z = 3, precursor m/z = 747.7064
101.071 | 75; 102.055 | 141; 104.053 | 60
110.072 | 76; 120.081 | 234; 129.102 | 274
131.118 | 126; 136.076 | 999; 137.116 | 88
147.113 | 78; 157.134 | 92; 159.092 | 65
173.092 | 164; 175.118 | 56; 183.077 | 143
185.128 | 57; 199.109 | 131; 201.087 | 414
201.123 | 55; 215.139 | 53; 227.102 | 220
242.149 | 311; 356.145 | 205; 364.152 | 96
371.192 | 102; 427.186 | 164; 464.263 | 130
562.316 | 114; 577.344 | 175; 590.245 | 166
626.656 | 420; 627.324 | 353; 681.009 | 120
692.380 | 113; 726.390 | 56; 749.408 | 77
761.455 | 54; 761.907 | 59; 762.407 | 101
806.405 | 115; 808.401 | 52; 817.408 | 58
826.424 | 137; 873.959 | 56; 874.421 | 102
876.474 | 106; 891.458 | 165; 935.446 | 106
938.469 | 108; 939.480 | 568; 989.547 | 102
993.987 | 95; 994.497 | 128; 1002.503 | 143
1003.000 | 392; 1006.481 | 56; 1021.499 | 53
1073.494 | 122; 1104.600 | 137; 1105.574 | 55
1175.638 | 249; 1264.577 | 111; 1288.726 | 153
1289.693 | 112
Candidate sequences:
1. EAYPEEAYIADLDAKSGASLK [confident]
Elemental formula: C99H153N23O36 | Calculated mass: 2240.0849 Da | Share of listed intensity explained: 57% | Cleavages seen: 13 of 20 | Source protein: ATP-citrate synthase (ACLY, P53396) | Precursor neutral mass: 2240.097 Da
Ions assigned:
101.071 | 75 = n/a; 102.055 | 141 = a1; 104.053 | 60 = n/a
110.072 | 76 = n/a; 120.081 | 234 = n/a; 129.102 | 274 = y1-H2O
131.118 | 126 = n/a; 136.076 | 999 = Imm-Y; 137.116 | 88 = n/a
147.113 | 78 = y1; 157.134 | 92 = int IA-CO; 159.092 | 65 = n/a
173.092 | 164 = a2; 175.118 | 56 = n/a; 183.077 | 143 = b2-H2O
185.128 | 57 = int IA; 199.109 | 131 = int PE-CO; 201.087 | 414 = b2
201.123 | 55 = y4-NH3^2; 215.139 | 53 = n/a; 227.102 | 220 = int PE
242.149 | 311 = n/a; 356.145 | 205 = int PEE; 364.152 | 96 = b3
371.192 | 102 = n/a; 427.186 | 164 = n/a; 464.263 | 130 = n/a
562.316 | 114 = y6; 577.344 | 175 = n/a; 590.245 | 166 = b5
626.656 | 420 = y18^3; 627.324 | 353 = n/a; 681.009 | 120 = y19^3
692.380 | 113 = n/a; 726.390 | 56 = y14^2; 749.408 | 77 = n/a
761.455 | 54 = y8; 761.907 | 59 = y15^2; 762.407 | 101 = y15^2 iso1
806.405 | 115 = n/a; 808.401 | 52 = n/a; 817.408 | 58 = n/a
826.424 | 137 = y16^2; 873.959 | 56 = n/a; 874.421 | 102 = n/a
876.474 | 106 = y9; 891.458 | 165 = n/a; 935.446 | 106 = n/a
938.469 | 108 = n/a; 939.480 | 568 = y18^2; 989.547 | 102 = y10
993.987 | 95 = n/a; 994.497 | 128 = n/a; 1002.503 | 143 = n/a
1003.000 | 392 = n/a; 1006.481 | 56 = n/a; 1021.499 | 53 = n/a
1073.494 | 122 = n/a; 1104.600 | 137 = y11; 1105.574 | 55 = n/a
1175.638 | 249 = y12; 1264.577 | 111 = n/a; 1288.726 | 153 = y13
1289.693 | 112 = n/a

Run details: The biological material was derived from Homo sapiens. Conditions of this sample: material: FFPE prostate tissue; extract: whole cell protein extract; method: super-SILAC spike-in, SAX fractionation, Q Exactive. The digestion used trypsin. Precursor fragmentation: HCD.